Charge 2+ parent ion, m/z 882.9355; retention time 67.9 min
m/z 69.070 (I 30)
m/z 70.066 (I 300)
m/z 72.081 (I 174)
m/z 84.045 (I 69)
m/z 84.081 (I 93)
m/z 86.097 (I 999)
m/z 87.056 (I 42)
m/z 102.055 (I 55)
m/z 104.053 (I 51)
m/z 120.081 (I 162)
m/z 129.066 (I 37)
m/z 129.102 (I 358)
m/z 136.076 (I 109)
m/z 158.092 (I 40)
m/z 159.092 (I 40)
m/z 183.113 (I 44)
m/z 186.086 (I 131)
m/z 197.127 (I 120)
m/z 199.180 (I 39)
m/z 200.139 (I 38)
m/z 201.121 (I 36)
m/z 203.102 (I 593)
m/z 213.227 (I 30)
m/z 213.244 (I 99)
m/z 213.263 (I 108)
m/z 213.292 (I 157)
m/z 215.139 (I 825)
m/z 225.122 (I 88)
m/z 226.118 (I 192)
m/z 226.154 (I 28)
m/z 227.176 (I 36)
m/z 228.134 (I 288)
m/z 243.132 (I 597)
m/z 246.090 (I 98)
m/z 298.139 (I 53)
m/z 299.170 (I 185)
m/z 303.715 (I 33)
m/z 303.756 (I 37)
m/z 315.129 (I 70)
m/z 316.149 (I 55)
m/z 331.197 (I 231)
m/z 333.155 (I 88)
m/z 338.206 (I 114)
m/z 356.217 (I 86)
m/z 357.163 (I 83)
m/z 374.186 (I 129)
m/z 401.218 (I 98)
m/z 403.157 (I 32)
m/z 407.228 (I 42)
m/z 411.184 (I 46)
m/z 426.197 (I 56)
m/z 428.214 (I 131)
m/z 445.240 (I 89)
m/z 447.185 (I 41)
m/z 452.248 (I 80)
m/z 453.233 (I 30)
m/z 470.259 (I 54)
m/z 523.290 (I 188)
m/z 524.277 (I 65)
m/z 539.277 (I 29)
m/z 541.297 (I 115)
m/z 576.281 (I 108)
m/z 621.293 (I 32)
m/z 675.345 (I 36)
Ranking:
#1 EIINAFWDTVMNKPS - secure
Chemical formula: C80H121N19O24S; Monoisotopic mass: 1763.8553 Da; Bond coverage: 9 of 14; Precursor neutral mass: 1763.856 Da; Order not fixed by the main ion series: E1-I2, F6-T9, P14-S15
Annotation: imm(L/I) 86.097, a2 215.139, b2 243.132, y2 203.102, imm(P) 70.066, int. IN 228.134, y3 331.197, b5-H2O 523.290, int. INA 299.170, imm(V) 72.081, imm(F) 120.081, y4-NH3 428.214, int. NA 186.086, int. MNK 374.186, b5 541.297, b3-H2O 338.206, y5 576.281, int. MN 246.090, imm(K-NH3) 84.081, y4 445.240, b2-H2O 225.122, int. NAF 333.155, b3 356.217, b4-H2O 452.248, imm(E-H2O) 84.045, a1 102.055, int. DTV 316.149, b4 470.259, int. DTV-H2O 298.139, imm(M) 104.053, int. TV-H2O 183.113, imm(N) 87.056, int. NA-CO 158.092, imm(W) 159.092, int. II-CO 199.180, int. IN-CO 200.139, int. TV 201.121, int. II 227.176, y6 675.345, b4-NH3 453.233, int. KP 226.154

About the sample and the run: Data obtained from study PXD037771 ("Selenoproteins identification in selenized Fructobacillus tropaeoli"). Source organism: Fructobacillus tropaeoli. Digestion of the proteins employed trypsin. The mass spectrometer used was Q Exactive HF, with HCD as the fragmentation method.